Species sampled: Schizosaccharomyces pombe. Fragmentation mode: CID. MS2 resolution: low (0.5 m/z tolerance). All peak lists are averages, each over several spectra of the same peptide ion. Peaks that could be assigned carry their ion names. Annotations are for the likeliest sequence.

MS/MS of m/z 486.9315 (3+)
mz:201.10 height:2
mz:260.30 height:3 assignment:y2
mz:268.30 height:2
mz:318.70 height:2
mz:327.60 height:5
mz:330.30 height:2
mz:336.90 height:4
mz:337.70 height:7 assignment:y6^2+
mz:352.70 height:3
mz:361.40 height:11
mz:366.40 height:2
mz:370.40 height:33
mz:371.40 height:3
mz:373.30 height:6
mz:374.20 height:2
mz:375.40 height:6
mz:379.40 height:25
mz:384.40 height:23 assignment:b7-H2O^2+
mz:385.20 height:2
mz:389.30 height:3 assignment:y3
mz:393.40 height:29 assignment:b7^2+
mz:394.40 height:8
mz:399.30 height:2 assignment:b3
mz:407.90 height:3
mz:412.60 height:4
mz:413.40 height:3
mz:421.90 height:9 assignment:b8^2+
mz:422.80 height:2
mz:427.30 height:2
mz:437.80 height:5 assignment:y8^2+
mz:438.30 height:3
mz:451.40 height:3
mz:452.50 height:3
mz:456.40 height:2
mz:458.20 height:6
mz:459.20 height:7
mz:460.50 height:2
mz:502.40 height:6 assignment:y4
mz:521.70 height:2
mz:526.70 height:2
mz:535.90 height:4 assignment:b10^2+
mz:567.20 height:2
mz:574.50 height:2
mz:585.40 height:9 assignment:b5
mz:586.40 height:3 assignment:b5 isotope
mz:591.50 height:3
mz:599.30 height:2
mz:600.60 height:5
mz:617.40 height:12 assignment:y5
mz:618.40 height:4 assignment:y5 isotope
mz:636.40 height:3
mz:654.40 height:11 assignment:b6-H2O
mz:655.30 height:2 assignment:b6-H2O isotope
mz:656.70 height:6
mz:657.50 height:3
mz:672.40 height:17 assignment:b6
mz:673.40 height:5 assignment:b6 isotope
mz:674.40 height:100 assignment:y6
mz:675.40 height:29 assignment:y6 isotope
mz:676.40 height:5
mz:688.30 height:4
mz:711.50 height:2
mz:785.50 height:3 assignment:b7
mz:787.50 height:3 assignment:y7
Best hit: ERIADSLGDLELK (99%)
PTMs: none
Cleavages seen: 8 of 12
Protein: Probable coatomer subunit beta' (sec27, O42937)
Position in protein: 783-795
Organism: Schizosaccharomyces pombe
Order taken from the database: E1-I3, A4-D5, L12-K13